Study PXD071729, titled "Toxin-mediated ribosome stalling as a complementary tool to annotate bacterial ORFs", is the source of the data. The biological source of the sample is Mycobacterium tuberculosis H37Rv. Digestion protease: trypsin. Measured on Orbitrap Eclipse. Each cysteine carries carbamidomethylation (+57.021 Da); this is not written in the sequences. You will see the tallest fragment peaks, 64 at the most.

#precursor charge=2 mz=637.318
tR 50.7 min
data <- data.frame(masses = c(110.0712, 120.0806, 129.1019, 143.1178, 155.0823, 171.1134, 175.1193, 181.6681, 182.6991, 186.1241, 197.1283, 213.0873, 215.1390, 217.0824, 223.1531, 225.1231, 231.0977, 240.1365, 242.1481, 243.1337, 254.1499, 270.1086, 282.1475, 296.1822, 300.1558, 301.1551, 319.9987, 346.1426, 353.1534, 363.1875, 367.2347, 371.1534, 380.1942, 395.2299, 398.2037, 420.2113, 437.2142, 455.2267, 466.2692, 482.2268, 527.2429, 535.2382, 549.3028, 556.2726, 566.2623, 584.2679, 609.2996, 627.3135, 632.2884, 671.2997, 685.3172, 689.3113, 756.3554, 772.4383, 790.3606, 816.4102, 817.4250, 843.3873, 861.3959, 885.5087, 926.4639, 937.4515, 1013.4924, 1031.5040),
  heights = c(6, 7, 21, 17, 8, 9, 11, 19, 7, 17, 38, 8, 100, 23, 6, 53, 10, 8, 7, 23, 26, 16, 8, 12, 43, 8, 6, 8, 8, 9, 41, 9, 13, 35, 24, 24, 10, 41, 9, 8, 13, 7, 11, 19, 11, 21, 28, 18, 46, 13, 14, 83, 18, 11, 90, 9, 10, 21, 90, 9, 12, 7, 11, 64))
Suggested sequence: ELGLATGPDGKES - 99%
Calculated mass: 1272.6198 Da
Explained intensity: 63%
Cleavages seen: 9 of 12
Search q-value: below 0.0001
Protein match: Large ribosomal subunit protein uL29 (rpmC, P9WHA7)
Protein positions: 65-77
Organism: Mycobacterium tuberculosis
Measured neutral mass: 1272.621 Da
Matched peaks:
y3 +KES 363.1875
y4 +G 420.2113
y5 +D 535.2382
y6 +P 632.2884
y7 +G 689.3113
y8 +T 790.3606
y9 +A 861.3959
y11 +GL 1031.5040
b2 +EL 243.1337
b3 +G 300.1558
y2-H2O 217.0824
y7-H2O 671.2997
y9-H2O 843.3873
y11-H2O 1013.4924
b2-H2O 225.1231
b3-H2O 282.1475
b4-H2O 395.2299
b5-H2O 466.2692
a2 215.1390
internal LG-CO 143.1178
internal GP 155.0823
internal LG 171.1134
internal GK 186.1241
internal PD 213.0873
internal GLA 242.1481
internal GPD 270.1086
internal PDGK 398.2037
internal PDGKE 527.2429